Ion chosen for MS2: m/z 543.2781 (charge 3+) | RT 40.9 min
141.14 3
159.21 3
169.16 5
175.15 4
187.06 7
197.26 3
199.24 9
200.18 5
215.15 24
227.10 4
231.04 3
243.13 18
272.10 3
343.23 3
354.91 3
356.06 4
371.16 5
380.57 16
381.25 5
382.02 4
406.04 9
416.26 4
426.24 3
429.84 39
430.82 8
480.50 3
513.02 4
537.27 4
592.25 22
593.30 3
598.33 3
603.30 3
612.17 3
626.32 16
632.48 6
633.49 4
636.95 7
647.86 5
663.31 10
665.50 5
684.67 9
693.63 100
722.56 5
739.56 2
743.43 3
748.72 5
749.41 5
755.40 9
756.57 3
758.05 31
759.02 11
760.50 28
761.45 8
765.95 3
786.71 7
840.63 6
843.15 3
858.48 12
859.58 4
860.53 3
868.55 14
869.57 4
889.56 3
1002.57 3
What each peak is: 175.15 y(1)+, 215.15 a(2)+, 243.13 b(2)+, 380.57 y(7)++, 406.04 y(3)+, 592.25 y(5)+, 593.30 y(5)+ 13C, 626.32 b(5)+, 636.95 y(11)++, 663.31 y(6)+, 693.63 y(12)++, 739.56 b(6)+, 758.05 y(13)++, 760.50 y(7)+, 761.45 y(7)+ 13C, 868.55 b(7)+, 869.57 b(7)+ 13C, 1002.57 y(9)+
Assignment: IELNRLEPAGEAC(cam)R 99%
Molecular formula: C67H114N22O23S
Monoisotopic mass: 1626.8148 Da
Precursor error: -1.4 ppm
Explained intensity: 56%
Bond coverage: 10 of 13

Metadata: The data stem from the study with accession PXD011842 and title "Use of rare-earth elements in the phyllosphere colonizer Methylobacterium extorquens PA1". Organism of origin: Methylorubrum extorquens PA1. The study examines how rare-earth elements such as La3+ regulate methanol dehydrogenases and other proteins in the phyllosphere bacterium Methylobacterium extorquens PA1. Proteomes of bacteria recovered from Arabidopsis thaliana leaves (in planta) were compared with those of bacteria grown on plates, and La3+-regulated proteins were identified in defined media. Sample details: strain: PA1; material: bacterial cells; setting: in planta (Arabidopsis thaliana phyllosphere). Enzyme used for proteolysis: trypsin. The measurements used Orbitrap Fusion as the mass spectrometer and HCD for fragmentation. The fragment scans are low resolution (about ±0.5 m/z).